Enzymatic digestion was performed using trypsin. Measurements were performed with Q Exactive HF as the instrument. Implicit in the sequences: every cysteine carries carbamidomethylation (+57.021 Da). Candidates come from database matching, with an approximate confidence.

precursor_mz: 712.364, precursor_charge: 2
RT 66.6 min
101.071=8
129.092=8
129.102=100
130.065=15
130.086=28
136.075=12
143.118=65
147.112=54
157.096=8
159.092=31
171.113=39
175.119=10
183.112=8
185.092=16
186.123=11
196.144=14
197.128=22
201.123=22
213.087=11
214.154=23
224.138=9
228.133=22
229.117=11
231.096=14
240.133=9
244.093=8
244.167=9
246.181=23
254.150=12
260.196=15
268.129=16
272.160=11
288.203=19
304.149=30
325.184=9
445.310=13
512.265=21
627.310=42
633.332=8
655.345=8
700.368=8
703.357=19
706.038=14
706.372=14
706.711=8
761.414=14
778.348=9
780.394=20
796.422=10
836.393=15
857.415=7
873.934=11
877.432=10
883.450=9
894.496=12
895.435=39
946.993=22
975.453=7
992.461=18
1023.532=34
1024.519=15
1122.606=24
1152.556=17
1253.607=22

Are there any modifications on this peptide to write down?
No reportable modification.

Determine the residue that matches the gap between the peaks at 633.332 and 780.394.
The interval measures 147.062 and matches phenylalanine (F), residue mass 147.068.

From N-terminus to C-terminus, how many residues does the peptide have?
Number of residues: 12.

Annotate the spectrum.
{"y1 +K": 147.112, "y2 +V": 246.181, "y5 +NSW": 633.332, "y6 +F": 780.394, "y7 +D": 895.435, "y8 +K": 1023.532, "y8(2+)": 512.265, "y9 +E": 1152.556, "y10 +T": 1253.607, "y10(2+)": 627.310, "b2 +AV": 171.113, "b3 +T": 272.160, "b9": 992.461, "y1-H2O": 129.102, "y1-NH3": 130.086, "b3-H2O": 254.150, "a2": 143.118, "a3": 244.167, "precursor-H2O(2+)": 703.357, "internal VT-H2O": 183.112, "internal VT": 201.123, "internal TE-H2O": 213.087, "internal TE": 231.096, "W immonium": 159.092}

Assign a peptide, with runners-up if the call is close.
AVTEKDFNSWVK
ID confidence: almost certain
Alternative assignments: none close

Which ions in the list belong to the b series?
b2, b3 and b9.

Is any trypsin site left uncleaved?
The sequence shows 1: after K5.

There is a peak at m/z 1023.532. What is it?
m/z: 1023.532 | Ion: y8 | Description: the last 8 residues (KDFNSWVK), charge 1+

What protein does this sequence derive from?
Quinol oxidase subunit 2 (BATR1942_17005, A0ABM5M2A7), residues 225 to 236.